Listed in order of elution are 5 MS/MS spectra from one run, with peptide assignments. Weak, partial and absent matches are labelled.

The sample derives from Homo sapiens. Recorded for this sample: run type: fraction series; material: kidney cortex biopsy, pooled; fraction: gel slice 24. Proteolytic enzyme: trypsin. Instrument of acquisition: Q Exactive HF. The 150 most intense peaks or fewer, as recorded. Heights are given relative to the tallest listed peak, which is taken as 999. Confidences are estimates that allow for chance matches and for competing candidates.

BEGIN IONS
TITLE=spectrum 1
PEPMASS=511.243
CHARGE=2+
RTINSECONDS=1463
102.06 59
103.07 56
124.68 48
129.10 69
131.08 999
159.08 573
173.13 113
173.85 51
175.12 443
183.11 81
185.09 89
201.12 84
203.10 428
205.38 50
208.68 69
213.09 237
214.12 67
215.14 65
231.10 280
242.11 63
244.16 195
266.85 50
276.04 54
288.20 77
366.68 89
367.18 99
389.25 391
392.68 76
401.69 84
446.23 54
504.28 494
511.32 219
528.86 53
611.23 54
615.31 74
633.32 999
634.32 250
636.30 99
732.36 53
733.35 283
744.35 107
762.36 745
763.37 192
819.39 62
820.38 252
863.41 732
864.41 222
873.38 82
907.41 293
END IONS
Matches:
  SATEEDTIR (99%)
Chemical formula: C40H68N12O19
From protein: LYR motif-containing protein 2 (LYRM2, Q9NU23)
Residues: 58-66
Taxon: Homo sapiens
Peak annotations: 175.12 [y1]; 288.20 [y2]; 389.25 [y3]; 504.28 [y4]; 633.32 [y5]; 762.36 [y6]; 863.41 [y7]; 159.08 [b2]; 615.31 [y5-H2O]; 744.35 [y6-H2O]; 242.11 [b3-H2O]; 131.08 [a2]; 203.10 [internal TE-CO]; 213.09 [internal TE-H2O]; 215.14 [internal TI]; 231.10 [internal TE]; 102.06 [imm(E)]; 634.32 [y5 isotope]; 763.37 [y6 isotope]; 864.41 [y7 isotope]

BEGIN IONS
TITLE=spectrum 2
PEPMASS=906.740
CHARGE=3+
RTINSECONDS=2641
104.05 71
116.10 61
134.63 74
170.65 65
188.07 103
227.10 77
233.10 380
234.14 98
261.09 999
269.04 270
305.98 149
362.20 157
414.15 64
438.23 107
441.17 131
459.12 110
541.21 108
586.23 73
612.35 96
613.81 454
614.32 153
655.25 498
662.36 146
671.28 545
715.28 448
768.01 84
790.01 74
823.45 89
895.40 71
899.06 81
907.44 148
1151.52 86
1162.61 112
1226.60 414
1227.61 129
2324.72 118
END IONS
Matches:
  MEVGPTM[+15.9949]VGDEQSDPELM[+15.9949]QHLGASK (90%)
Chemical formula: C111H180N30O43S3
From protein: GTP cyclohydrolase 1 feedback regulatory protein (GCHFR, P30047)
Residues: 12-36
Taxon: Homo sapiens
Peak annotations: 234.14 [y2]; 362.20 [y4]; 612.35 [y6]; 1226.60 [y11]; 613.81 [y11++]; 1151.52 [y21++]; 261.09 [b2]; 1162.61 [y11-CH4SO]; 233.10 [a2]; 227.10 [internal PE]; 104.05 [imm(M)]; 614.32 [y11++ isotope]; 1227.61 [y11 isotope]

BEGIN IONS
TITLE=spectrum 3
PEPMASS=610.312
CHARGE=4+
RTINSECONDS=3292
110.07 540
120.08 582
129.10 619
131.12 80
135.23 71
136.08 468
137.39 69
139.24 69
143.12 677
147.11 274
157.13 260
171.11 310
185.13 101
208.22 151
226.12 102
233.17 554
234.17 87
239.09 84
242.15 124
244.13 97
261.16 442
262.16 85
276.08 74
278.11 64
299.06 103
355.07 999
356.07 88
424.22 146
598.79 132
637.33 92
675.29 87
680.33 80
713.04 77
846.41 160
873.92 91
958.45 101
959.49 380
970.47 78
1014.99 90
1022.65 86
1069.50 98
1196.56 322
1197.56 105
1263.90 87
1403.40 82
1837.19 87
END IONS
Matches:
  VALQAEKLDHHPEWFNVYNK (90%)
Chemical formula: C113H164N30O31
From protein: Pterin-4-alpha-carbinolamine dehydratase (PCBD1, P61457)
Residues: 53-72
Taxon: Homo sapiens
Peak annotations: 147.11 [y1]; 261.16 [y2]; 424.22 [y3]; 637.33 [y5]; 970.47 [y7]; 1196.56 [y9]; 598.79 [y9++]; 171.11 [b2]; 129.10 [y1-H2O]; 244.13 [y2-NH3]; 1069.50 [y17-NH3++]; 143.12 [a2]; 157.13 [internal AL-CO]; 185.13 [internal AL]; 242.15 [internal LQ]; 278.11 [internal YN]; 110.07 [imm(H)]; 120.08 [imm(F)]; 136.08 [imm(Y)]; 262.16 [y2 isotope]; 1197.56 [y9 isotope]

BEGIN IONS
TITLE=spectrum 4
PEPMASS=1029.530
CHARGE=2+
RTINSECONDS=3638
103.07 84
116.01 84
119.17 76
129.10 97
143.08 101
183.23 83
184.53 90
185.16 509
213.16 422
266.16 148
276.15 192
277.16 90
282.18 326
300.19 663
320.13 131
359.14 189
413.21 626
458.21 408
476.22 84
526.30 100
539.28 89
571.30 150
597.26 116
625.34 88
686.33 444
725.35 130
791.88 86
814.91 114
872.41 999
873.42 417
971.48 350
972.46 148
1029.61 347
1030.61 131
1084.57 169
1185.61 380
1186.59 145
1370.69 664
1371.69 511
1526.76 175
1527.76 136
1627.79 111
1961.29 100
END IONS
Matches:
  VLSMTGVGQTLVWC[+57.0215]LHKE (99%)
Chemical formula: C91H148N24O26S2
From protein: GTP cyclohydrolase 1 feedback regulatory protein (GCHFR, P30047)
Residues: 67-84
Taxon: Homo sapiens
Peak annotations: 276.15 [y2]; 413.21 [y3]; 526.30 [y4]; 686.33 [y5]; 872.41 [y6]; 971.48 [y7]; 1084.57 [y8]; 1185.61 [y9]; 1370.69 [y11]; 1526.76 [y13]; 213.16 [b2]; 300.19 [b3]; 282.18 [b3-H2O]; 571.30 [b6-H2O]; 185.16 [a2]; 266.16 [internal HK]; 320.13 [internal SMT]; 597.26 [internal WC[+57.0215]LH]; 873.42 [y6 isotope]; 1371.69 [y11 isotope]; 1527.76 [y13 isotope]

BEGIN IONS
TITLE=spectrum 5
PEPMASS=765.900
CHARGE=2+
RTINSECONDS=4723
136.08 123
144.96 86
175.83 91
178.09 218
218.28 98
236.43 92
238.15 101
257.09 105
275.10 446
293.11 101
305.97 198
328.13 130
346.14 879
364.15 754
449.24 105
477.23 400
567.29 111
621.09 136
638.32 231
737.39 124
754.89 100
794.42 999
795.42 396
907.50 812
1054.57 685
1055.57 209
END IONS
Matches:
  GYSSASKIIFGSGTR (60%)
  anything else (40%)
Peak annotations: 737.39 [y7]; 794.42 [b8]; 907.50 [b9]; 1054.57 [b10]; 136.08 [imm(Y)]; 795.42 [b8 isotope]; 1055.57 [b10 isotope]